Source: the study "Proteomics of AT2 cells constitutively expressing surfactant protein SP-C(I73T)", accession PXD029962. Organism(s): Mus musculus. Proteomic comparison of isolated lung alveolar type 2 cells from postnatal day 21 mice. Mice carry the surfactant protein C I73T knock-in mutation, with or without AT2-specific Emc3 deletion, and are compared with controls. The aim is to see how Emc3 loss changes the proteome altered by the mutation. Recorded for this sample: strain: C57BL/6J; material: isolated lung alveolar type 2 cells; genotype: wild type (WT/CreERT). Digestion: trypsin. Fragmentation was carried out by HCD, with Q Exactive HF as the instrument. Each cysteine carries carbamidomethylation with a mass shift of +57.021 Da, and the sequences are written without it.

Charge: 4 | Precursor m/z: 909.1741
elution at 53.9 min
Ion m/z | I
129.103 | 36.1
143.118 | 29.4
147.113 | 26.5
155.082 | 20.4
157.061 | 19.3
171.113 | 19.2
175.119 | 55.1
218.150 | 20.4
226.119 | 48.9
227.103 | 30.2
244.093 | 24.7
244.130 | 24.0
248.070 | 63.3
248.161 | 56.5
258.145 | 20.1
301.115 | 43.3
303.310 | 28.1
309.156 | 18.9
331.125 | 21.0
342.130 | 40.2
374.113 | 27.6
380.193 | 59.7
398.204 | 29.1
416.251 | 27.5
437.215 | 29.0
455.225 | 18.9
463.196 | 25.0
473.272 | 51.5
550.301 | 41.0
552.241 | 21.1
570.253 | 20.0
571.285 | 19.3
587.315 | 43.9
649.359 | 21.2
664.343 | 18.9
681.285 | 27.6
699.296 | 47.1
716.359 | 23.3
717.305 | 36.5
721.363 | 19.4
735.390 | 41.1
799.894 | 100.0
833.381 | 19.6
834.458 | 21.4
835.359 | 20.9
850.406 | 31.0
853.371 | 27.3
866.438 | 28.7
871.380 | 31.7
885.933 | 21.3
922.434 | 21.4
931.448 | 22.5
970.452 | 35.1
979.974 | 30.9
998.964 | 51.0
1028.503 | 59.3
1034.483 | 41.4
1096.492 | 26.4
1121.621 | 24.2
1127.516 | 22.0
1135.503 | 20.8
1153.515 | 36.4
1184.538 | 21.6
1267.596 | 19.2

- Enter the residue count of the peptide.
  Residues: 37.

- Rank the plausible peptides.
  SGIGTGDEPGPQGLNGEAGPEDPSRETPSQENGPTAK - secure, 99%

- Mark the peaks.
  147.113 y1; 218.150 y2; 416.251 y4; 473.272 y5; 587.315 y6; 716.359 y7; 931.448 y9; 1028.503 y10; 799.894 y15^2; 970.452 y18^2; 998.964 y19^2; 1034.483 y20^2; 1127.516 y22^2; 1184.538 y23^2; 258.145 b3; 717.305 b8; 871.380 b10; 1096.492 b12; 1153.515 b13; 129.103 y1-H2O; 398.204 b5-H2O; 455.225 b6-H2O; 570.253 b7-H2O; 699.296 b8-H2O; 853.371 b10-H2O; 1135.503 b13-H2O; 143.118 internal-GI-CO; 155.082 internal-PG; 171.113 internal-GI; 226.119 internal-PQ; 227.103 internal-EP; 244.093 internal-EN; 301.115 internal-NGE; 331.125 internal-GTGD; 342.130 internal-DEP; 380.193 internal-PGPQ; 437.215 internal-PGPQG; 550.301 internal-PGPQGL; 571.285 internal-PSRET

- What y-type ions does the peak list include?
  y1, y2, y4, y5, y6, y7, y9, y10, y15, y18, y19, y20, y22 and y23.

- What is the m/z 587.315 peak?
  m/z 587.315 is identified as y6, representing the last 6 residues (NGPTAK), charge 1+.

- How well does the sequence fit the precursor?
  theoretical_mz=909.1688; error=+5.8 ppm.